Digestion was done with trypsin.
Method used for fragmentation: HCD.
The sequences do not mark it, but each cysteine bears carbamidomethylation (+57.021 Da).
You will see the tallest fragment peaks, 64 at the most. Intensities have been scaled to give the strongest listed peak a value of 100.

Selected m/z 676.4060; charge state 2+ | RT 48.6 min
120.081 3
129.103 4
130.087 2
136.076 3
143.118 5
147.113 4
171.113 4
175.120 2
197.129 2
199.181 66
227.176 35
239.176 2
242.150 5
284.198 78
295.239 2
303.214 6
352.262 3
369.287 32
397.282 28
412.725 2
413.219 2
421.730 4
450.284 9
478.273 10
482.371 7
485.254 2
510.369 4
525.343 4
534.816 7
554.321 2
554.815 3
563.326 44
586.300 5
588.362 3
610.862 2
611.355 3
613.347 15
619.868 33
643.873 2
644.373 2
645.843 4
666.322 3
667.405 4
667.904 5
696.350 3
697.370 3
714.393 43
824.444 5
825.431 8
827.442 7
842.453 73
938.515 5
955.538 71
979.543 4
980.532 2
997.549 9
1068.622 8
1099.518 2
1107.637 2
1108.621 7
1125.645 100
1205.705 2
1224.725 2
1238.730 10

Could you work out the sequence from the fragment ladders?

A neutral mass of 1350.797 Da follows from the precursor at m/z 676.4060 with charge 2+.

y ions in order from the C-terminus, measured from water plus a proton (19.018):
y1 147.113: +128.095 = K
y2 303.214: +156.101 = R
y3 450.284: +147.070 = F
y4 613.347: +163.063 = Y
y5 714.393: +101.046 = T
y6 842.453: +128.060 = Q
y7 955.538: +113.085 = L/I
y8 1068.622: +113.084 = L/I
y9 1125.645: +57.023 = G
y10 1238.730: +113.085 = L/I
The whole peptide (MH+) lies 113.07 above the last y ion, matching L/I

b series, N-terminal residue first, counted from a proton (1.007):
b2 227.176: +226.169 = a gap consistent with L/I + L/I
b3 284.198: +57.022 = G
b4 397.282: +113.084 = L/I
b5 510.369: +113.087 = L/I
b? 1205.705: +695.336 = an unassigned stretch
What is left from the last b ion to MH+ less water: 128.09 = K

ILGLLQTYFRK matches; calculated mass 1350.802 Da. The mass differences alone cannot distinguish L from I.

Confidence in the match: 99%
Annotated peaks: immonium F = 120.081; y1-H2O = 129.103; y1-NH3 = 130.087; immonium Y = 136.076; int LG-CO = 143.118; y1 = 147.113; int LG = 171.113; a2 = 199.181; b2 = 227.176; int LQ = 242.150; b3 = 284.198; y2 = 303.214; a4 = 369.287; b4 = 397.282; y6-H2O^2 = 412.725; y6-NH3^2 = 413.219; y6^2 = 421.730; y3 = 450.284; y7^2 = 478.273; a5 = 482.371; b5 = 510.369; y8^2 = 534.816; y9-H2O^2 = 554.321; y9-NH3^2 = 554.815; y9^2 = 563.326; y10-H2O^2 = 610.862; y10-NH3^2 = 611.355; y4 = 613.347; y10^2 = 619.868; p-H2O^2 = 667.405; p-H2O^2 isotope = 667.904; y5-NH3 = 697.370; y5 = 714.393; y6-H2O = 824.444; y6-NH3 = 825.431; y6 = 842.453; y7-NH3 = 938.515; y7 = 955.538; y8 = 1068.622; y9-H2O = 1107.637; y9-NH3 = 1108.621; y9 = 1125.645; b10 = 1205.705; y10 = 1238.730